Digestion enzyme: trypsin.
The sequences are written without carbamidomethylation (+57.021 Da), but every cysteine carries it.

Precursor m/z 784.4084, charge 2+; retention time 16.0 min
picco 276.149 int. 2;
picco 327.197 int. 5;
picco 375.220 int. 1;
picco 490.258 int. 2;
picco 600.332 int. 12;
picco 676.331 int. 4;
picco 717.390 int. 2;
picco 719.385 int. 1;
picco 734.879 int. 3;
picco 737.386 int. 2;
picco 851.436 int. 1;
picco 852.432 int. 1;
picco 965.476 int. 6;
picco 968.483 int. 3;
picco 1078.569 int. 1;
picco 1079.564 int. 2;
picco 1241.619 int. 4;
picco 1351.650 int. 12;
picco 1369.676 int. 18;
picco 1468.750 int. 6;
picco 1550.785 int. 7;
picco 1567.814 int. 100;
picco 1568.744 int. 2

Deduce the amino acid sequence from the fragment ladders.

Neutral mass 1566.802 Da (precursor m/z 784.4084, 2+).

The y-ion series, read from the C-terminus, with a start of 19.018 (water plus a proton):
y2 276.149: +257.131 = possibly A + W, or E + K, or R + T
y3 375.220: +99.071 = V
y5 600.332: +225.112 = possibly P + Q
y6 737.386: +137.054 = H
y7 851.436: +114.050 = N
y8 965.476: +114.040 = N
y9 1078.569: +113.093 = L/I
y10 1241.619: +163.050 = Y
y11 1369.676: +128.057 = Q
y12 1468.750: +99.074 = V
How far from the last y ion to MH+? 99.06 = V

The b ions, taken from the N-terminus, build up from a proton (1.007):
b 327.197: +326.190 = a gap of unknown composition
b 490.258: +163.061 = Y
b 717.390: +227.132 = possibly A + R, or L/I + N, or Q + V
b 968.483: +251.093 = possibly H + N

Reading, N- to C-terminus: VVQYLNNH(225.112 Da)V(257.131 Da) (unresolved stretches are given as masses). Read L as L or I.

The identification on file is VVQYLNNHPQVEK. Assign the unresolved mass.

The gap of 225.112 is PQ, calculated 225.111.
The gap of 257.131 is EK, calculated 257.138.
Total: 1566.815 Da calculated, 1566.802 Da from the precursor.

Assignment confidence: secure
Fragment matches: 276.149 -> y2, 327.197 -> b3, 375.220 -> y3, 490.258 -> b4, 600.332 -> y5, 676.331 -> y11-H2O++, 717.390 -> b6, 719.385 -> y6-H2O, 734.879 -> y12++, 737.386 -> y6, 851.436 -> y7, 965.476 -> y8, 968.483 -> b8, 1078.569 -> y9, 1241.619 -> y10, 1351.650 -> y11-H2O, 1369.676 -> y11, 1468.750 -> y12, 1567.814 -> precursor